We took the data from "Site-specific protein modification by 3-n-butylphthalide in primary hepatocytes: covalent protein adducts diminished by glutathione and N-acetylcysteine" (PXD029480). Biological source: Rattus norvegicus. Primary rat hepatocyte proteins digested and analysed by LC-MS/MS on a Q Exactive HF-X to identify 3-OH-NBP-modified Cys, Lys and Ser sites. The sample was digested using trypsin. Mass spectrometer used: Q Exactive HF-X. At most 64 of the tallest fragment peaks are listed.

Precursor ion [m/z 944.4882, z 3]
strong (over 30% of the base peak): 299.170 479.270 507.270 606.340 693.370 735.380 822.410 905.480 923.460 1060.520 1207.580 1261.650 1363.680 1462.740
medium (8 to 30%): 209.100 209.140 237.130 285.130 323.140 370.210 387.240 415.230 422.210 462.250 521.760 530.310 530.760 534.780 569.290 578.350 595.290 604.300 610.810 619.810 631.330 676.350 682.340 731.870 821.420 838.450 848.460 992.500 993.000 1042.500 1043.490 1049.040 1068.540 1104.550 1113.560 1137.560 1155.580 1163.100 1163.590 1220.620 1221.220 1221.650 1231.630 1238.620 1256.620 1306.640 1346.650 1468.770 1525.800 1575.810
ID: AINAHVELGYSTLVGVFHTEYGALNR (prob. 99%)
Formula: C128H195N35O38
Precursor mass error: +0.9 ppm
Explained intensity: 78%
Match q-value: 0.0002
Neutral mass: 2830.443 Da
Fragment annotation:
530.310 y5+
693.370 y6+
822.410 y7+
923.460 y8+
1060.520 y9+
530.760 y9++
1207.580 y10+
604.300 y10++
1306.640 y11+
1363.680 y12+
682.340 y12++
1462.740 y13+
731.870 y13++
1575.810 y14+
992.500 y18++
1049.040 y19++
1113.560 y20++
1163.100 y21++
1231.630 y22++
299.170 b3+
370.210 b4+
507.270 b5+
606.340 b6+
735.380 b7+
848.460 b8+
905.480 b9+
1068.540 b10+
534.780 b10++
1155.580 b11+
1256.620 b12+
1468.770 b14+
1525.800 b15+
676.350 y6-NH3+
1042.500 y9-H2O+
1043.490 y9-NH3+
521.760 y9-H2O++
595.290 y10-H2O++
1346.650 y12-NH3+
1104.550 y20-H2O++
1137.560 b11-H2O+
569.290 b11-H2O++
1238.620 b12-H2O+
619.810 b12-H2O++
479.270 a5+
993.000 y18++ isotope